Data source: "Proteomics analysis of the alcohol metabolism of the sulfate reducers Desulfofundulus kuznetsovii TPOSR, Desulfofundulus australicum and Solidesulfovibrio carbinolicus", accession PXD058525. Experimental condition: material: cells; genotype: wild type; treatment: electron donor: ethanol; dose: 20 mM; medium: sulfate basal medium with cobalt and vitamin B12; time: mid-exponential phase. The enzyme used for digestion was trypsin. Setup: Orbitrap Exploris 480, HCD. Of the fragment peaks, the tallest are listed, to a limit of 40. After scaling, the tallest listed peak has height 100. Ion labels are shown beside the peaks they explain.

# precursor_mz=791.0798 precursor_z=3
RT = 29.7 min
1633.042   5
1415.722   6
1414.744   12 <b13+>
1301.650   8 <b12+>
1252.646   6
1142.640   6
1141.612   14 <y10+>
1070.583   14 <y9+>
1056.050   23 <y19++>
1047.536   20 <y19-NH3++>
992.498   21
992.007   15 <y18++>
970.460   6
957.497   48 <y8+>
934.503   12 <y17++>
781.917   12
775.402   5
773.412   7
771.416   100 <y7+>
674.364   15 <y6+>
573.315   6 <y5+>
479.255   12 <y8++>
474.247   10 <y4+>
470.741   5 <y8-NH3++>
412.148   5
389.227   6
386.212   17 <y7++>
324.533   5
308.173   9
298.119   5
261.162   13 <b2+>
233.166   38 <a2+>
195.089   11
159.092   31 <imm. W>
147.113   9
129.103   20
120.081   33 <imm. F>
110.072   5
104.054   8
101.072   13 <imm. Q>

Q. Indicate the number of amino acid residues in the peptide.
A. It contains 21 residues.

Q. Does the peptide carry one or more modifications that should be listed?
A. No, nothing to report.

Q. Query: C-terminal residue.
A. R, arginine.

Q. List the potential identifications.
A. FLQDGQANLDKAIWPTVQGNR (secure, 99%)